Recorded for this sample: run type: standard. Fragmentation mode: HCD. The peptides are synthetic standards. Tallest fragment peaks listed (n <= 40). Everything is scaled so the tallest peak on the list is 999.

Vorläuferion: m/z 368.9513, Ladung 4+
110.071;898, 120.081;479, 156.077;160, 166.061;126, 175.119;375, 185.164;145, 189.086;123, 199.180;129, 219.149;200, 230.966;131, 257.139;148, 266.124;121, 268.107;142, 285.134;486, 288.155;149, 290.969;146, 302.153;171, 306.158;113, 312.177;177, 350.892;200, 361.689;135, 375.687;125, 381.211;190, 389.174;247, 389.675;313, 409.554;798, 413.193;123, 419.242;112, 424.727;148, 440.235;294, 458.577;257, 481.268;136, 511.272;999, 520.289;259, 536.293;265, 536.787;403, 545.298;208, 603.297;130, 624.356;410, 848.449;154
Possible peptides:
* VFHQISHLAQHR, 99%
Modifications: none; Formula: C66H101N23O16; Monoisotopic mass: 1471.7797 Da; Precursor neutral mass: 1471.776 Da
Annotation: Imm-H (110.07), Imm-F (120.08), y1 (175.12), a2 (219.15), FH-CO internal (257.14), HQ internal (266.12), FH internal (285.13), y2 (312.18), y6²⁺ (381.21), y10³⁺ (409.55), FHQ internal (413.19), y7²⁺ (424.73), y3 (440.24), y11³⁺ (458.58), y8²⁺ (481.27), y4 (511.27), y9-H2O²⁺ (536.29), y9-NH3²⁺ (536.79), y9²⁺ (545.30), y5 (624.36), y7 (848.45)